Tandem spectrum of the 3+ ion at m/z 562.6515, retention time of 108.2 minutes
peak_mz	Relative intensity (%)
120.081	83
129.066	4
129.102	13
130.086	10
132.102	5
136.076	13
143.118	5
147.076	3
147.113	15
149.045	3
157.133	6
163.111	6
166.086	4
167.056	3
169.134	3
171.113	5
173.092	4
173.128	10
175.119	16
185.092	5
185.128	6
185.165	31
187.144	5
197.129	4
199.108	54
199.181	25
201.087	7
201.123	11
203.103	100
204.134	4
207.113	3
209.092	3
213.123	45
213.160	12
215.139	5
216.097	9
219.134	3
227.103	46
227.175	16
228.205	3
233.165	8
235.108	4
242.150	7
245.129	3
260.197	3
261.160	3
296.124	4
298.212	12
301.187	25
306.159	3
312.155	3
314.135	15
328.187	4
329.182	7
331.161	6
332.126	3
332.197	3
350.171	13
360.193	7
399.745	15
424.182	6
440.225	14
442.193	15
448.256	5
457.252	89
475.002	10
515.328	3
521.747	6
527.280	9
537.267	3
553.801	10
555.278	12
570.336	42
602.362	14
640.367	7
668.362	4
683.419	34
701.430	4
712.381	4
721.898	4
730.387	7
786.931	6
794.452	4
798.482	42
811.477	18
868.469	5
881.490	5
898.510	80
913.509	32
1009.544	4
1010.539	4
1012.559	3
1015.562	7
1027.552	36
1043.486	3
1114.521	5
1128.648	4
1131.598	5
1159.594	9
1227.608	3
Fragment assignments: 147.113 [y1+] | 204.134 [y2+] | 301.187 [y3+] | 448.256 [y4+] | 1015.562 [y9+] | 1128.648 [y10+] | 730.387 [y13++] | 786.931 [y14++] | 227.175 [b2+] | 298.212 [b3+] | 129.102 [y1-H2O+] | 130.086 [y1-NH3+] | 1010.539 [b9-H2O+] | 199.181 [a2+] | 120.081 [imm. F]
Rank 1: ILAEMLSNRPIFPGK (prob. 0.95)
Mods: none
Chemical formula: C77H128N20O20S
Intensity explained: 18%
Backbone bonds with an ion: 9 of 14
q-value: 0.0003

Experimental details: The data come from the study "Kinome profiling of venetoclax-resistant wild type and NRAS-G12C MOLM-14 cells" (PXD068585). Origin (species): Homo sapiens. Sample conditions: strain: MOLM-14; material: cells; genotype: NRAS G12C; extract: multiplexed kinase inhibitor bead enrichment. The protease here was trypsin. Spectra from Q Exactive HF, fragmentation method HCD.